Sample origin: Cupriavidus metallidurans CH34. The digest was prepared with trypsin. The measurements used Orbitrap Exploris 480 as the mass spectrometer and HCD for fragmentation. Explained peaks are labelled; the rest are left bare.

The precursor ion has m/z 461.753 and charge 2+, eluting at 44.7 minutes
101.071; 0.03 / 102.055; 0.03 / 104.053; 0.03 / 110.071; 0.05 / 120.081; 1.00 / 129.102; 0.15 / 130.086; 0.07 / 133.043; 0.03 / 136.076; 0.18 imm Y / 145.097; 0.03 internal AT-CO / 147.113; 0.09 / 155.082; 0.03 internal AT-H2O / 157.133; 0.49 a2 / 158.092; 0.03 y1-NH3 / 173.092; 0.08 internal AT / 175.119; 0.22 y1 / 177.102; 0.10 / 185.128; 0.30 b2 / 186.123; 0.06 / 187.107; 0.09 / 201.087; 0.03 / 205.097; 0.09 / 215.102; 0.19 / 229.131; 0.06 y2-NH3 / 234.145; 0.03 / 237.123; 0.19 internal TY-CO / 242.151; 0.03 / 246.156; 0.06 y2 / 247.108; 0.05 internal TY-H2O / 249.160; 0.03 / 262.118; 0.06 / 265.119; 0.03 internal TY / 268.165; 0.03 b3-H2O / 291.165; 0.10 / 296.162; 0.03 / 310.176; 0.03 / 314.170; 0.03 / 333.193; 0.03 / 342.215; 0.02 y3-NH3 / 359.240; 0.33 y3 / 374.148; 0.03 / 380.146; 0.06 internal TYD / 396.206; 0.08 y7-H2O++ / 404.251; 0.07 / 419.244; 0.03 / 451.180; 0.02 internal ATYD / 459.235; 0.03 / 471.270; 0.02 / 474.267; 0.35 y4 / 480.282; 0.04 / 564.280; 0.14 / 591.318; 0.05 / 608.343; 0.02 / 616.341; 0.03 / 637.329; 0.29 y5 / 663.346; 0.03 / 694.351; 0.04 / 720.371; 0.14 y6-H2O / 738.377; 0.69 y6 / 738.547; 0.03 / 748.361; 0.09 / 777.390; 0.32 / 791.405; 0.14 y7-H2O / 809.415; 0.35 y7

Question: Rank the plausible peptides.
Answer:
#1 LATYDLAR	99%
Likely also present: FGGVC(cam)LGSK, 2+, precursor 462.73. Ions: y1 147.113, b2 205.097, y2 234.145, b3 262.118, y3 291.165, y4 404.251, y5 564.280, y6 663.346, y8 777.390